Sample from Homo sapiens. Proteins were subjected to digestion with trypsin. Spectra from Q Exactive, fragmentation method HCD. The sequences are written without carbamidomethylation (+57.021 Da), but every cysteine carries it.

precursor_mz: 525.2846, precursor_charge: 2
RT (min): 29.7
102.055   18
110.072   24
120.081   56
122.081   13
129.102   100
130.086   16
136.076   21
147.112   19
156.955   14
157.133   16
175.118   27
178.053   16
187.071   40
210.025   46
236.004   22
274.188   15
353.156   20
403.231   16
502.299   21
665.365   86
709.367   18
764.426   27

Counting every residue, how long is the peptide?
The peptide has 9 residues.

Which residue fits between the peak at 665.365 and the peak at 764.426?
Observed 99.061, residue mass 99.068, matched to valine (V).

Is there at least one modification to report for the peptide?
The answer is no.

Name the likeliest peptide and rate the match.
- EGVVYVEVR - 0.99

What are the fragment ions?
175.118 (y(1)); 274.188 (y(2)); 403.231 (y(3)); 502.299 (y(4)); 665.365 (y(5)); 764.426 (y(6)); 187.071 (b(2)); 102.055 (a(1)); 136.076 (Imm-Y)

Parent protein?
Adenosine deaminase (ADA, P00813), residues 93 to 101.